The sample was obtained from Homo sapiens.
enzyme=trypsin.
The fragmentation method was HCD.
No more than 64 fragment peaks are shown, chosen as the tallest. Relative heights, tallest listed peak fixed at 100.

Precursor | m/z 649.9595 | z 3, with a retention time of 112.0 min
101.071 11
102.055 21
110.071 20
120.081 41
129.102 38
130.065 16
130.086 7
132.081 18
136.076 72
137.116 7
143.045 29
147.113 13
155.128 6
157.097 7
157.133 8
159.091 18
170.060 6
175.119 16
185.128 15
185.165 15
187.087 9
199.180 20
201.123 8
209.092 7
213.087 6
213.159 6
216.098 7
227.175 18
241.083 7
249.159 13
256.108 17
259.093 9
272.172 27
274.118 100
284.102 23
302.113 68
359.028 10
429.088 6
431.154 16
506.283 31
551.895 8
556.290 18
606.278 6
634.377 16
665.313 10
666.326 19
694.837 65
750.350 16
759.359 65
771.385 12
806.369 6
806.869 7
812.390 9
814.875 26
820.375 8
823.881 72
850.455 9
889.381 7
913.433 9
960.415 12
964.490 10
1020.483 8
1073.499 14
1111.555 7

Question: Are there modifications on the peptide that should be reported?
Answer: Yes, as follows: deamidation on N1.

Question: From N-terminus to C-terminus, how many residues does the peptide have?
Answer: A total of 16 residues.

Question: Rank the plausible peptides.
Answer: N[Deamidated]WEEGGYFNTDKPHPR
Confidence: 99%

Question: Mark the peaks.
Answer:
Imm-E: 102.055
Imm-H: 110.071
Imm-F: 120.081
Imm-Y: 136.076
Imm-W: 159.091
y(1): 175.119
int NT: 216.098
int EE-18: 241.083
int EE: 259.093
y(2): 272.172
a(2): 274.118
b(2)-18: 284.102
b(2): 302.113
b(3): 431.154
y(4): 506.283
y(9)^2+: 556.290
y(5): 634.377
y(11)^2+: 666.326
y(12)^2+: 694.837
y(13)-18^2+: 750.350
y(13)^2+: 759.359
y(14)-18^2+: 814.875
y(14)^2+: 823.881
y(7): 850.455
y(8): 964.490
y(9): 1111.555

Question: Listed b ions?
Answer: b2 and b3.

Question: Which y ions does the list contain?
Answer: y1, y2, y4, y5, y7, y8, y9, y11, y12, y13 and y14.